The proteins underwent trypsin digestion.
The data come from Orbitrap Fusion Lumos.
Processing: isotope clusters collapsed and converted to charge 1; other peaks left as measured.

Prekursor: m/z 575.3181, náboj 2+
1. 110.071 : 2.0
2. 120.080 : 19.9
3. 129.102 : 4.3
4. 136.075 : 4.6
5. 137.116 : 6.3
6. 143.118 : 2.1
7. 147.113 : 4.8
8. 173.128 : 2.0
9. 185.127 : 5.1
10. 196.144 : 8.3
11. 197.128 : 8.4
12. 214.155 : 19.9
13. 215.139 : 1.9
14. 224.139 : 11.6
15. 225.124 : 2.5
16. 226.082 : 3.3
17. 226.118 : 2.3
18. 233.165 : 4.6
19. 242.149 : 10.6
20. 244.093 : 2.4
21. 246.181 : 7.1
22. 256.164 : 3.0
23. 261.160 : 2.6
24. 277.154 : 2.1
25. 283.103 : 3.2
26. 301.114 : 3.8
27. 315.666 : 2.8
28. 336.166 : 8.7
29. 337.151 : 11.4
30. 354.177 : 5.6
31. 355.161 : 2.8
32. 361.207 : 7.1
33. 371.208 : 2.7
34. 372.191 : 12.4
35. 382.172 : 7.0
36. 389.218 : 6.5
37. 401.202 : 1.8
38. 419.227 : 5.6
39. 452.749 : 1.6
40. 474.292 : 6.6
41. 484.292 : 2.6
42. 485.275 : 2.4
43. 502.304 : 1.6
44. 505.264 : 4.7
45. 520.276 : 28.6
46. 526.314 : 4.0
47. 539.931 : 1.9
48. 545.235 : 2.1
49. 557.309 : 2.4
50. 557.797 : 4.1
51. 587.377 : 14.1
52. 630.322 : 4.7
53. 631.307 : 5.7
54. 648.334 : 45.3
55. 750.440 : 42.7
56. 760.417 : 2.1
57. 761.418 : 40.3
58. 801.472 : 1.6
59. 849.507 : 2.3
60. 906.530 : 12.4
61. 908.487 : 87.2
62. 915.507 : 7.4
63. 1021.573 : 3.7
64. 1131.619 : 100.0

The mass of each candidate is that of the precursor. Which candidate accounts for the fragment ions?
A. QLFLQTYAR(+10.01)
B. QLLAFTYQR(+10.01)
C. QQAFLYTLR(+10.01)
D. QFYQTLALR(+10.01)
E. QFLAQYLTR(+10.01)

QLFLQTYAR(+10.01), choice A. Count of matched b and y ions: 11 for A, 4 for B, 2 for C, 2 for D and 4 for E.

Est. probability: 99%
Annotated peaks: 185.13 [y1] | 256.16 [y2] | 419.23 [y3] | 520.28 [y4] | 648.33 [y5] | 761.42 [y6] | 908.49 [y7] | 1021.57 [y8] | 242.15 [b2] | 389.22 [b3] | 502.30 [b4] | 630.32 [y5-H2O] | 631.31 [y5-NH3] | 315.67 [y5-H2O++] | 224.14 [b2-H2O] | 225.12 [b2-NH3] | 371.21 [b3-H2O] | 372.19 [b3-NH3] | 484.29 [b4-H2O] | 485.28 [b4-NH3] | 214.16 [a2] | 233.17 [int. LF-CO] | 261.16 [int. LF] | 120.08 [imm. F] | 136.08 [imm. Y]